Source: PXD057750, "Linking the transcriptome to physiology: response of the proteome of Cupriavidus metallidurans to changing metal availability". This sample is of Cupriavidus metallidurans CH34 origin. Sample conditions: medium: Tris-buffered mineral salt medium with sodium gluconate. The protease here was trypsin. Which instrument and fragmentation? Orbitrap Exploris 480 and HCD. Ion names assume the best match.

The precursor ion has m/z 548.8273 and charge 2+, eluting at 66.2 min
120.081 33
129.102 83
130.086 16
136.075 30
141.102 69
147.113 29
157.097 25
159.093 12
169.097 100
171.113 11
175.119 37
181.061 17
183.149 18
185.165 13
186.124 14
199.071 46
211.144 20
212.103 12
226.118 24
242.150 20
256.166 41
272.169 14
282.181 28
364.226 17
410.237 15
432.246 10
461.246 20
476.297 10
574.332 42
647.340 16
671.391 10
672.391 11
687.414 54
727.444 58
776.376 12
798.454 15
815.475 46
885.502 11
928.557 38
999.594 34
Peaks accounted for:
- a2+, 141.10
- b2+, 169.10
- y1+, 175.12
- internal LQ, 242.15
- b3+, 282.18
- b4+, 410.24
- y4+, 461.25
- y5+, 574.33
- y6+, 687.41
- y7-NH3+, 798.45
- y7+, 815.48
- y8+, 928.56
- y9+, 999.59
Putative peptide: PALQLISAQR [0.99]
Formula: C48H85N15O14; Precursor mass error: +0.0 ppm; Bonds covered: 7 of 9; From protein: RNA-binding protein, containing KH domain (Rmet_2190, Q1LLA7); Organism: Cupriavidus metallidurans; Neutral mass: 1095.640 Da